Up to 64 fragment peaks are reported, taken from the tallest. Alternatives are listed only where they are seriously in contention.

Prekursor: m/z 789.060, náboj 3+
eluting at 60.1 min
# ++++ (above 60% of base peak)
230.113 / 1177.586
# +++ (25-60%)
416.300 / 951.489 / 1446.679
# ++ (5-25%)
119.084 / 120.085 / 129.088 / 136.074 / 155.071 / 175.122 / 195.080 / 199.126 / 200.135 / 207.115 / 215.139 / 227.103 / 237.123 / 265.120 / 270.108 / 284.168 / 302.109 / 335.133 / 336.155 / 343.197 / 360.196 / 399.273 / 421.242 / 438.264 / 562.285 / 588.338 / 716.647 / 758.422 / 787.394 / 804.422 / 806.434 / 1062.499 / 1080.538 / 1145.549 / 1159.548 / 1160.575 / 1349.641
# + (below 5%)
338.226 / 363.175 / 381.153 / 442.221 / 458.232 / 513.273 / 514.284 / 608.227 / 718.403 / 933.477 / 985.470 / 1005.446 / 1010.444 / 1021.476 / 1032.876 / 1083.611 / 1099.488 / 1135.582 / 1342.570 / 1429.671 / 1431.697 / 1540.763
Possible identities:
- TQLITYAQPGDPEFSEGDKIR - near certain
PTMs: none
Backbone bonds with an ion: 10 of 20
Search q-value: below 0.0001
Protein match: Hypothetical membrane protein (Cgl2846, Q8NLU1)
Measured neutral mass: 2364.158 Da
Explained peaks: 136.07: imm(Y), 215.14: int(IT), 227.10: int(PE), 230.11: b2, 237.12: int(TY-CO), 265.12: int(TY), 270.11: int(PGD), 336.16: int(TYA), 343.20: b3, 399.27: y3-NH3, 416.30: y3, 438.26: b4-H2O, 588.34: y5, 787.39: y7-NH3, 804.42: y7, 933.48: y8-H2O, 951.49: y8, 1080.54: y9, 1160.58: y10-NH3, 1177.59: y10, 1349.64: y12, 1429.67: y13-NH3, 1446.68: y13

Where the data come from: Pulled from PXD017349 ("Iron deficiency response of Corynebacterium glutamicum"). This one is from Corynebacterium glutamicum ATCC 13032. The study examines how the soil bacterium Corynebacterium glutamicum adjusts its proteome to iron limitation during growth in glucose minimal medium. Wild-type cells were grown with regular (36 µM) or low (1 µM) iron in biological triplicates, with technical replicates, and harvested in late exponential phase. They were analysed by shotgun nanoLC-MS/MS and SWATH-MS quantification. Recorded for this sample: strain: ATCC 13032; genotype: wild type; material: cells; medium: glucose minimal medium; time: late exponential phase; treatment: regular iron; dose: 36 µM iron. The enzyme used for digestion was trypsin. Tandem mass spectra were obtained on TripleTOF 6600.